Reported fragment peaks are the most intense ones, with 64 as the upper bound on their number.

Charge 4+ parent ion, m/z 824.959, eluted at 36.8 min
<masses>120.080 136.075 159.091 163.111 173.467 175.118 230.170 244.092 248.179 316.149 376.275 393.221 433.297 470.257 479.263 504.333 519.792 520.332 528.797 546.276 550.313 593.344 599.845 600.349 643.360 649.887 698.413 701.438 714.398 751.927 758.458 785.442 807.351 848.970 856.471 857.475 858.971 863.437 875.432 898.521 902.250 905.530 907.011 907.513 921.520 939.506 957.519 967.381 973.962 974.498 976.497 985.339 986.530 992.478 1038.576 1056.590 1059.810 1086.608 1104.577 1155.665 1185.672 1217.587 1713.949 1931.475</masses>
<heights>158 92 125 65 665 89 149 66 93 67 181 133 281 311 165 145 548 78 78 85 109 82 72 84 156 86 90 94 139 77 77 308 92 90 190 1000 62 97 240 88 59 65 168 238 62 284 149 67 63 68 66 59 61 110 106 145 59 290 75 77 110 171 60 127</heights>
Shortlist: {"(tmt)-NIADAAATVVDTLVPNGFLVSTLSH(cam)AGK(tmt)": "highly likely"}
Modified residues: a TMT 6/10/11-plex tag on the N-terminus, carbamidomethylation on H25 and a TMT 6/10/11-plex tag on K28
Share of listed intensity explained: 51%
Bond coverage: 18 of 27
Protein's organism: Chaetomium thermophilum
Fragment ions:
- 376.275: y1 +K(tmt)
- 433.297: y2 +G
- 504.333: y3 +A
- 698.413: y4 +H(cam)
- 898.521: y6 +LS
- 1086.608: y8 +ST
- 1185.672: y9 +V
- 593.344: y9(2+)
- 649.887: y10(2+) +L
- 751.927: y12(2+) +GF
- 1713.949: y14 +PN
- 857.475: y14(2+)
- 907.011: y15(2+) +V
- 643.360: b4
- 714.398: b5 +A
- 785.442: b6 +A
- 856.471: b7 +A
- 957.519: b8 +T
- 1056.590: b9 +V
- 1155.665: b10 +V
- 848.970: y14-NH3(2+)
- 939.506: b8-H2O
- 1038.576: b9-H2O
- 316.149: VDT internal
- 120.080: immonium F
- 230.170: tag ion
- 907.513: y15(2+) 13C

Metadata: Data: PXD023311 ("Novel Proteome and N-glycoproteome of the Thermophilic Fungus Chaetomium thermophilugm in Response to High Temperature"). Sample origin: Thermochaetoides thermophila. Sample details: strain: CGMCC 3.17990; material: mycelium; medium: CCM medium; time: 3 days growth; temperature: 30, 50 and 55 °C mixed in one TMT set; fraction: 8. Digestion of the proteins employed trypsin. Instrument: Q Exactive Plus, HCD.